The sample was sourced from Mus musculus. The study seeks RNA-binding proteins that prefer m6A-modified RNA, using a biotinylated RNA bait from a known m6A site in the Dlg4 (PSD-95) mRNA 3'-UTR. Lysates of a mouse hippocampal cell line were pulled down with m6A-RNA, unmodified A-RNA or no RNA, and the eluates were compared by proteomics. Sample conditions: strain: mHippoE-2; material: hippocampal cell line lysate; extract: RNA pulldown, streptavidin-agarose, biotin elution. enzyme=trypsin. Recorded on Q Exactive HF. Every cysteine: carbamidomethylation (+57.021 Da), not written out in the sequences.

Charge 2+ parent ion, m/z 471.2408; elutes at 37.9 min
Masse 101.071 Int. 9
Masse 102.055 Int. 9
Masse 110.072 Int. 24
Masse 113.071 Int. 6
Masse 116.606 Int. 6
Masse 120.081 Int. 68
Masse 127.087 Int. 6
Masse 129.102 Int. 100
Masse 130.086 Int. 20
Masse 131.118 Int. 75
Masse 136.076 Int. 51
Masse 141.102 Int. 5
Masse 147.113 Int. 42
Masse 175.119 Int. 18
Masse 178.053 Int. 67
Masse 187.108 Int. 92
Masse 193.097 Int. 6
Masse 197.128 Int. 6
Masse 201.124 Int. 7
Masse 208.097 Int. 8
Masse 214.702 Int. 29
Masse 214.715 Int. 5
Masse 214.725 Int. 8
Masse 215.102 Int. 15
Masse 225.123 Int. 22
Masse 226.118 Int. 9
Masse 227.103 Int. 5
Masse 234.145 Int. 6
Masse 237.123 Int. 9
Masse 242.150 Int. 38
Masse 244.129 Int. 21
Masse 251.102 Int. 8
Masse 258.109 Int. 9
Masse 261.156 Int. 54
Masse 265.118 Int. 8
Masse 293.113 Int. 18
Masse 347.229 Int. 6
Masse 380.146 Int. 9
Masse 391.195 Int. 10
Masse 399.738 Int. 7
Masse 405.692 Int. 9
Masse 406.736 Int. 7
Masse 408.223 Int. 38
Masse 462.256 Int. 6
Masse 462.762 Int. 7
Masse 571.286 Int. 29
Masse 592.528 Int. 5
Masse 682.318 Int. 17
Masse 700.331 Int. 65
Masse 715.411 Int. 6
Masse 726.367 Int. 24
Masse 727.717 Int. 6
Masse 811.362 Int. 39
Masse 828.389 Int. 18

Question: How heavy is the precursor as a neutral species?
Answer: The expression (m/z − 1.00728) × 2 evaluates to 940.467 Da.

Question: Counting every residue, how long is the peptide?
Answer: Peptide length = 7 residues.

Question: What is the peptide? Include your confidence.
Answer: LQEYFNK, confident

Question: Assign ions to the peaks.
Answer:
147.113 → y1
261.156 → y2
408.223 → y3
571.286 → y4
700.331 → y5
828.389 → y6
242.150 → b2
129.102 → y1-H2O
130.086 → y1-NH3
244.129 → y2-NH3
391.195 → y3-NH3
682.318 → y5-H2O
811.362 → y6-NH3
405.692 → y6-H2O++
225.123 → b2-NH3
258.109 → QE internal
265.118 → EY-CO internal
293.113 → EY internal
101.071 → immonium Q
102.055 → immonium E
120.081 → immonium F
136.076 → immonium Y

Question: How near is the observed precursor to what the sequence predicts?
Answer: Compared with the calculated m/z (471.2400), the error amounts to +1.7 ppm.

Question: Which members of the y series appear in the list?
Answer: y1, y2, y3, y4, y5 and y6.